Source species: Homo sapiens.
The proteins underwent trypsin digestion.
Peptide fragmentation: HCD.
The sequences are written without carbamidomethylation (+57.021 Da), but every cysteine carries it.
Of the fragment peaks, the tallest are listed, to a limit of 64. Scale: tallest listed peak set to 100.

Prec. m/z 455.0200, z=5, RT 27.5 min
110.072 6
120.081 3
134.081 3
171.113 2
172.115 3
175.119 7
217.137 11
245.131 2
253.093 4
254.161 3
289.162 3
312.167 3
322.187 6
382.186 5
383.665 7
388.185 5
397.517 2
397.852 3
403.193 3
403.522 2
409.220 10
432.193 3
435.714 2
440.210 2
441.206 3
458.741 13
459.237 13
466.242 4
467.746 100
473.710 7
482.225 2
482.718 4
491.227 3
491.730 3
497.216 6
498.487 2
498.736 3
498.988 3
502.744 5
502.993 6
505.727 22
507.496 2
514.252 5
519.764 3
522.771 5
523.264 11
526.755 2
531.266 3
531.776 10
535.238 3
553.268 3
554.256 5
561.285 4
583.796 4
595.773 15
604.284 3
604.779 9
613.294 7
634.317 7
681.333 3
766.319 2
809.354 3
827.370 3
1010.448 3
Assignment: MLHDNRNEPTQPRQSGSFR with an M+1 precursor
Certainty: 0.50
Next best: MLHDNRNEPTQ(deam)PRQSGSFR (0.35)
Protein: PDZ and LIM domain protein 3 (PDLIM3, Q53GG5)
Organism: Homo sapiens
Fragment assignments, taking the likeliest candidate:
467.746: y8 2+
505.727: b8 2+
595.773: b10-H2O 2+
458.741: y8-H2O 2+
459.237: y8-NH3 2+
523.264: y9-NH3 2+
217.137: a2
531.776: y9 2+
409.220: y3
604.779: b10 2+
175.119: y1
322.187: y2
497.216: b4
110.072: immonium H
554.256: b9 2+
382.186: b3
522.771: y9-H2O 2+
466.242: y4
253.093: internal-HD
681.333: y6
441.206: b7 2+
254.161: internal-PR
120.081: immonium F
312.167: y8 3+
553.268: y5
1010.448: b8
245.131: b2
403.522: b10 3+